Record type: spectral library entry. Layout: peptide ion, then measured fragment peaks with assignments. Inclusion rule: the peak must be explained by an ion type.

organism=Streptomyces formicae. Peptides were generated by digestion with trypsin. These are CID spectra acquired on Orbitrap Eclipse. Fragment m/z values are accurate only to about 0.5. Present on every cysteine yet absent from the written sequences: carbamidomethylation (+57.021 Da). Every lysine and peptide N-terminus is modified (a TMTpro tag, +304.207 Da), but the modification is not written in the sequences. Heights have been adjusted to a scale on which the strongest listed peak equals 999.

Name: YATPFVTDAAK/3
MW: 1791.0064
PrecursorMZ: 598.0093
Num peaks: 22
405.3 61 y5++
442.8 39 b5++
451.3 999 y1
452.3 148 y1 isotope
492.3 341 b6++
522.4 579 y2
523.3 105 y2 isotope
533.8 130 b7-H2O++
542.7 214 b7++
577.0 30 y8++
593.4 54 y3
635.9 747 b9++
640.4 120 b3
641.4 19 b3 isotope
671.4 994 b10++
708.5 63 y4
709.4 18 y4 isotope
809.5 30 y5
810.4 16 y5 isotope
884.5 61 b5
983.6 71 b6
984.5 35 b6 isotope
Estimated confidence: 0.99

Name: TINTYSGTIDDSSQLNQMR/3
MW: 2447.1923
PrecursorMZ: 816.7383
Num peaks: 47
306.2 208 y2
434.2 281 y3
519.3 68 b2
548.3 827 y4
549.2 200 y4 isotope
571.8 266 b8++
597.2 41 y10++
619.4 751 b9-H2O++
628.5 74 b9++
633.4 81 b3
653.8 55 y11++
661.4 534 y5
662.4 44 y5 isotope
733.0 88 y13++
734.5 295 b4
776.4 55 y14++
777.9 59 b12-H2O++
786.9 314 b12++
789.5 181 y6
876.5 261 y7
877.3 42 y7 isotope
885.4 110 b14-H2O++
894.4 183 b14++
897.5 504 b5
898.5 53 b5 isotope
946.5 38 y8-NH3
950.9 999 b15++
963.5 118 y8
984.6 185 b6
999.0 51 b16-H2O++
1041.5 83 b7
1072.0 820 b17++
1078.5 146 y9
1079.5 39 y9 isotope
1124.6 144 b8-H2O
1137.5 545 b18++
1142.7 150 b8
1175.5 139 y10-H2O
1176.5 151 y10-NH3
1177.5 54 y10-NH3 isotope
1193.6 570 y10
1194.5 267 y10 isotope
1255.7 216 b9
1256.7 69 b9 isotope
1306.6 77 y11
1370.7 45 b10
1485.8 44 b11
Estimated confidence: 0.99